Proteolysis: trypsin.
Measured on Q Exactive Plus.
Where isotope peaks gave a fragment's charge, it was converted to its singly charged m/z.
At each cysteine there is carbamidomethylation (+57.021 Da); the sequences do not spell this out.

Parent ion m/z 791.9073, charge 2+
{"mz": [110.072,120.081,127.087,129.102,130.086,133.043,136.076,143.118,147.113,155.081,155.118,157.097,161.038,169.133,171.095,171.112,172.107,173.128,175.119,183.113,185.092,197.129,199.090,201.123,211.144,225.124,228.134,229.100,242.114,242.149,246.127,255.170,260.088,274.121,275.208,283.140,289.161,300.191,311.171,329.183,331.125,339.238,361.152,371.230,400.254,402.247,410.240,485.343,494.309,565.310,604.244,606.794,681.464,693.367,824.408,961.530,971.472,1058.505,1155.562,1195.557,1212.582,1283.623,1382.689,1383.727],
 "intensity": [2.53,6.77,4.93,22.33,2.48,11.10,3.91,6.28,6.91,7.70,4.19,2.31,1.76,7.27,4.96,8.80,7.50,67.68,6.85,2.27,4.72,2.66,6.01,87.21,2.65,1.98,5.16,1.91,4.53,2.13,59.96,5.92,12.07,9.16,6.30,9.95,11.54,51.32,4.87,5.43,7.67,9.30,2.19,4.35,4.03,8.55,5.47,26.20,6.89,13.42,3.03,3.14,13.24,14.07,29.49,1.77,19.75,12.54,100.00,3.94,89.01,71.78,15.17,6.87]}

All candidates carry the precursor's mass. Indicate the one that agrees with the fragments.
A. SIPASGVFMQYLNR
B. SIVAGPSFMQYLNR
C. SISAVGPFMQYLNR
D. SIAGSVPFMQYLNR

Best fit: B

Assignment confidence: very high
Identified fragments: 120.081 -> imm. F | 127.087 -> int. GP-CO | 136.076 -> imm. Y | 143.118 -> int. VA-CO | 155.081 -> int. GP | 157.097 -> int. PS-CO | 171.112 -> int. VA | 173.128 -> a2 | 175.119 -> y1 | 183.113 -> b2-H2O | 185.092 -> int. PS | 201.123 -> b2 | 228.134 -> int. LN | 242.114 -> int. GPS | 289.161 -> y2 | 300.191 -> b3 | 371.230 -> b4 | 402.247 -> y3 | 410.240 -> b5-H2O | 565.310 -> y4 | 606.794 -> y10²⁺ | 693.367 -> y5 | 824.408 -> y6 | 971.472 -> y7 | 1058.505 -> y8 | 1155.562 -> y9 | 1195.557 -> y10-NH3 | 1212.582 -> y10 | 1283.623 -> y11 | 1382.689 -> y12